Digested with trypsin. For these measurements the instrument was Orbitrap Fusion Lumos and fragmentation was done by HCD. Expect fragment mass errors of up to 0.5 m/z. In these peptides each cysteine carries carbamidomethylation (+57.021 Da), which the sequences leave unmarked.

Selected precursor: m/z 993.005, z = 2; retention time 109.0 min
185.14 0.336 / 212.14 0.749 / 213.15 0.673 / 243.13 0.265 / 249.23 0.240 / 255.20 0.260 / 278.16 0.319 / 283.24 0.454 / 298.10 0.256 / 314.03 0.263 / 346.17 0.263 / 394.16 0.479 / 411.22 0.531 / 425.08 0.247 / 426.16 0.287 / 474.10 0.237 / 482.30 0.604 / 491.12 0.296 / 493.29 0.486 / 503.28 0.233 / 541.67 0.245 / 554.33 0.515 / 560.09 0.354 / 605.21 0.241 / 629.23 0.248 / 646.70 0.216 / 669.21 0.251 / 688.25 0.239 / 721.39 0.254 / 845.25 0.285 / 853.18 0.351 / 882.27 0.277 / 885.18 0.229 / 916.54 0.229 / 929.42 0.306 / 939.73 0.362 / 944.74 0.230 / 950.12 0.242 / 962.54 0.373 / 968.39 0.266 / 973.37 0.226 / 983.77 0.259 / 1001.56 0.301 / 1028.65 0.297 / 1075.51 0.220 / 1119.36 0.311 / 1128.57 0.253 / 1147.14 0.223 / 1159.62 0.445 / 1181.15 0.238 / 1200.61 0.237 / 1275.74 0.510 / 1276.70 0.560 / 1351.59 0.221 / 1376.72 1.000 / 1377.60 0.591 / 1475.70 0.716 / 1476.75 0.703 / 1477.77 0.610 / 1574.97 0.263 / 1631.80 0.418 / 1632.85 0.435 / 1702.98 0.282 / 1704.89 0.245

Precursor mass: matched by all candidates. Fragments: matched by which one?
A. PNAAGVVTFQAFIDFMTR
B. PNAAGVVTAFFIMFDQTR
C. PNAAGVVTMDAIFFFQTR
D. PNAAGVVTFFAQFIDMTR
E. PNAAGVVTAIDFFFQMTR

Which one? A, PNAAGVVTFQAFIDFMTR.

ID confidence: 0.99
Fragment ions:
1376.72	y11
212.14	b2
1475.70	y12
1476.75	y12 13C
482.30	a6
1377.60	y11 13C
411.22	b5
554.33	y4
1275.74	y10
493.29	b6-NH3
394.16	b5-NH3
283.24	b3
1632.85	y14 13C
1631.80	y14
929.42	y7
1702.98	y15
1574.97	y13
255.20	a3
1128.57	y9
669.21	y5
944.74	y17^2+